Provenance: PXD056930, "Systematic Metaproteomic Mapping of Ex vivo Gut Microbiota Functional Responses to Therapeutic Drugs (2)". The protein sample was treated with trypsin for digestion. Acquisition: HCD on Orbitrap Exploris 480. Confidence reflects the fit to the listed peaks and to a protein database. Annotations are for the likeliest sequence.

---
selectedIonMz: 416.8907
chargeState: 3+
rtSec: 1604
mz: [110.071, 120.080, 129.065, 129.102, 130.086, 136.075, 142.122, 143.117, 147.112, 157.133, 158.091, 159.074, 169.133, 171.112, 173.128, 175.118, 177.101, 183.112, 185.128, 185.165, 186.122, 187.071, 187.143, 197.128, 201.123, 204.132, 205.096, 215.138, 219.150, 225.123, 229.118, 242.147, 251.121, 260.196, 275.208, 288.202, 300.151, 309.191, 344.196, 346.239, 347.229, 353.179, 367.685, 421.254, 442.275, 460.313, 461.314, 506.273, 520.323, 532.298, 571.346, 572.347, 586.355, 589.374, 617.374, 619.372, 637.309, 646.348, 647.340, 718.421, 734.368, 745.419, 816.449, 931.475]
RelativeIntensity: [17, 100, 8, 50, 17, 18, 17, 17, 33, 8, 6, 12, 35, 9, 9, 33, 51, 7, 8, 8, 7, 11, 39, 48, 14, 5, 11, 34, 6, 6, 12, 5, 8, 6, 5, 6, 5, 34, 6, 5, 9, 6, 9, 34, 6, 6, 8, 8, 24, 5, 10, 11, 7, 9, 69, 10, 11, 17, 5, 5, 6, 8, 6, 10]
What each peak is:
147.11: y1 +K
275.21: y2 +K
346.24: y3 +A
532.30: y5 +DA
646.35: y6 +N
745.42: y7 +V
816.45: y8 +A
931.48: y9 +D
205.10: b2 +GF
129.10: y1-H2O
130.09: y1-NH3
177.10: a2
120.08: immonium F
Top candidate: GFIDAVNDAAKK (99%)
Calculated mass: 1247.6510 Da; Explained intensity: 31%; Measured neutral mass: 1247.650 Da; Residues whose order the peaks leave open: G1-F2, D8-A9